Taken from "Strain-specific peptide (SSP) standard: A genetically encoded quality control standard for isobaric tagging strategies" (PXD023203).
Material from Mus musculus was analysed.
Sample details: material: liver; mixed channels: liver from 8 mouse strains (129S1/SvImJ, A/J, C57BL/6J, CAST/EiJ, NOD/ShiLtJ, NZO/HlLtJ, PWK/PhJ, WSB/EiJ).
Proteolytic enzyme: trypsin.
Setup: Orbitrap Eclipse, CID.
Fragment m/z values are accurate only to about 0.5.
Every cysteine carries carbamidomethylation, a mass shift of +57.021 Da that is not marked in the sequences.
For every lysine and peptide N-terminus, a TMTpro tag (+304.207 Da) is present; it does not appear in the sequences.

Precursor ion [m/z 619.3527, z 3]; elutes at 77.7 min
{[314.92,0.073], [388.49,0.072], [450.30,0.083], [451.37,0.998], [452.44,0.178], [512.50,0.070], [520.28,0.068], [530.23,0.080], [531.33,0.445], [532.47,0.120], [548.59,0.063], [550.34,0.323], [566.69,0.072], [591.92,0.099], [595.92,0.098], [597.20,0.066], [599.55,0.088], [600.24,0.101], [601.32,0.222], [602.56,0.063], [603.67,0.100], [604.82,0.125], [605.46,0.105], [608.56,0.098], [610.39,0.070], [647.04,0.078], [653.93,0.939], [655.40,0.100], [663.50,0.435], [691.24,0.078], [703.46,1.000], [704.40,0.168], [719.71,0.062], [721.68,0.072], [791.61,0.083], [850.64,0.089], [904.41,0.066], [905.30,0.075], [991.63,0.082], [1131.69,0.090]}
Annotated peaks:
| m/z | ion |
|---|---|
| 451.37 | y(1) +K |
| 550.34 | y(2) +V |
| 655.40 | y(9) 2+ |
| 791.61 | b(4) |
| 904.41 | b(5) +L |
| 991.63 | b(6) +S |
| 653.93 | b(9) 2+ +DEA |
| 703.46 | b(10) 2+ +V |
| 530.23 | b(2)-NH3 |
| 452.44 | y(1) 13C |
Possible sequences:
  QNMILSDEAVK (near certain)
Modified residues: only the fixed ones | Formula: C68[13C]14H140N16[15N]4O25S | Theoretical neutral mass: 1855.0370 Da | Bond coverage: 6 of 10 | Protein match: Transport and Golgi organization protein 1 homolog (Mia3, Q8BI84) | Protein's organism: Mus musculus | Neutral mass: 1855.036 Da | Residues whose order the peaks leave open: Q1-N2, M3-I4, D7-A9